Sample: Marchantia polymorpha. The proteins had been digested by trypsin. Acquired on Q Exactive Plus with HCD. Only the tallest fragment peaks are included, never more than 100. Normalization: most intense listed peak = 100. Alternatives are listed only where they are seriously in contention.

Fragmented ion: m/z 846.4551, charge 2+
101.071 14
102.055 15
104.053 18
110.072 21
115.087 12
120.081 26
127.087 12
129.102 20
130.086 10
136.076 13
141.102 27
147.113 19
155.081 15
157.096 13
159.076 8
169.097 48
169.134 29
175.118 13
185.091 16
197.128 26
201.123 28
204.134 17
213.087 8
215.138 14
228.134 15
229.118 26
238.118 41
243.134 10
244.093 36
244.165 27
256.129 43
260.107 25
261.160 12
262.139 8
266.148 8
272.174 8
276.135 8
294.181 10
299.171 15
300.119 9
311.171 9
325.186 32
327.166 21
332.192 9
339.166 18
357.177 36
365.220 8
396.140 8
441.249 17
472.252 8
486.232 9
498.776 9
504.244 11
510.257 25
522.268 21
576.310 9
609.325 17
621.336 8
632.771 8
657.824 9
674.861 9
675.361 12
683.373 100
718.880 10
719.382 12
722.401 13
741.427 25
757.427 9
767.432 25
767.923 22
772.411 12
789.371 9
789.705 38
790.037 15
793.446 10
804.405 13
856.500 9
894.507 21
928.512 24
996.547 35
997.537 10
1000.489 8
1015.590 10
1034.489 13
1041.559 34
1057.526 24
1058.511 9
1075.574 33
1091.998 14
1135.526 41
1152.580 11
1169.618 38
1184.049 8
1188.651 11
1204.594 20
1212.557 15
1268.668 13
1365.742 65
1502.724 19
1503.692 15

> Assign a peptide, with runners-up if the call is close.
ASPAPVQFTALVFTDK
Estimated probability: 0.99

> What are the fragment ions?
147.113 y1 | 262.139 y2 | 510.257 y4 | 609.325 y5 | 722.401 y6 | 793.446 y7 | 1041.559 y9 | 1169.618 y10 | 1365.742 y12 | 683.373 y12^2+ | 159.076 b2 | 256.129 b3 | 327.166 b4 | 129.102 y1-H2O | 130.086 y1-NH3 | 1152.580 y10-NH3 | 576.310 y10-H2O^2+ | 674.861 y12-NH3^2+ | 238.118 b3-H2O | 228.134 a3 | 299.171 a4 | 266.148 internal PAP | 325.186 internal PVQ | 365.220 internal PAPV | 472.252 internal PVQF | 101.071 Q immonium | 120.081 F immonium | 675.361 y12-NH3^2+ iso1